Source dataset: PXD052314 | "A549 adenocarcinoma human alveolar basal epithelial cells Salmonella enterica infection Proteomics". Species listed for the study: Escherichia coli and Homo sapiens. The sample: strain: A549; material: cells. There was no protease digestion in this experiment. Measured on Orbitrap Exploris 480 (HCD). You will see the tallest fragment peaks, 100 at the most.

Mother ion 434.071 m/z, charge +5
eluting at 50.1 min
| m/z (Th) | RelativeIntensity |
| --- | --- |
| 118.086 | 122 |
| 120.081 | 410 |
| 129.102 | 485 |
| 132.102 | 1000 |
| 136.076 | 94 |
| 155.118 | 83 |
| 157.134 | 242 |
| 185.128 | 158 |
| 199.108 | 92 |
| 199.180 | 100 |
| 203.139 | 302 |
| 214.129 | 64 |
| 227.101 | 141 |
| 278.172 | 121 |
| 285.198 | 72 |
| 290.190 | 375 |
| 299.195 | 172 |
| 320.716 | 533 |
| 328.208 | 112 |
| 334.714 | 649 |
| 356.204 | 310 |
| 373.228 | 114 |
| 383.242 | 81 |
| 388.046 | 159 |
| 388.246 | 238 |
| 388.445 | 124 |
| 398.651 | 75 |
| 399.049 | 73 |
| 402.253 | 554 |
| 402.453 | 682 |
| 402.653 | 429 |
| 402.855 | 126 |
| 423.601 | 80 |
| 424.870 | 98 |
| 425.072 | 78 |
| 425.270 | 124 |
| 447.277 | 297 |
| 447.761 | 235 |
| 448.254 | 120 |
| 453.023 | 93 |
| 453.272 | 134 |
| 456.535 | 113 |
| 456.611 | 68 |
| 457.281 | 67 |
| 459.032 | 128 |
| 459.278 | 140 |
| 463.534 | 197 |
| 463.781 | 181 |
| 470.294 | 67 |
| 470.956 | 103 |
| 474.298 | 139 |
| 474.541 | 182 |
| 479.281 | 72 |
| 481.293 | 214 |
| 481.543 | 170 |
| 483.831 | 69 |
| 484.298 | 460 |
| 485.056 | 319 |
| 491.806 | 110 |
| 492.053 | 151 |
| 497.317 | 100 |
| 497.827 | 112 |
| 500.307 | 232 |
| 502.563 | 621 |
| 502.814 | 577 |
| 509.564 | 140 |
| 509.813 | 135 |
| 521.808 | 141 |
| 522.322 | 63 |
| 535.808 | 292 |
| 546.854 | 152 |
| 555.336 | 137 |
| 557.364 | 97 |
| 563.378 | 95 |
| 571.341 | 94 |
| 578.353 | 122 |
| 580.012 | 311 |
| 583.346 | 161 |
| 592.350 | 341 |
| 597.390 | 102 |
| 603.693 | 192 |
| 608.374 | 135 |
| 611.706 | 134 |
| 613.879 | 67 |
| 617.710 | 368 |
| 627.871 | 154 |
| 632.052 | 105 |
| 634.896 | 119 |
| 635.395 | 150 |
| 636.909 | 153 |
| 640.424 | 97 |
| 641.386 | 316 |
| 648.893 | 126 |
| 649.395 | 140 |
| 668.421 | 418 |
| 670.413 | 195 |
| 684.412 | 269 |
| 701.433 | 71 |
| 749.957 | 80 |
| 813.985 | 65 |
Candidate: GRAAKLAPEFAKRNVKLIAL, probability 99%
Modifications: none
Formula: C99H172N30O24
Monoisotopic mass: 2165.3161 Da
Share of listed intensity explained: 31%
Cleavages seen: 12 of 19
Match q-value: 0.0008
Residues the ladder does not order: G1-R2, A11-K16
Marked peaks:
F immonium 120.081
y1 132.102
y2-H2O 185.128
y2 203.139
b2 214.129
b6-H2O 2+ 290.190
b6 2+ 299.195
a4 328.208
b7 2+ 334.714
b4 356.204
b8 2+ 383.242
b9 2+ 447.761
b5 484.298
y13 3+ 500.307
y10 2+ 563.378
b16 3+ 580.012
b17 3+ 617.710
y11 2+ 636.909
a7 640.424
b7 668.421
y12 2+ 701.433
y13 2+ 749.957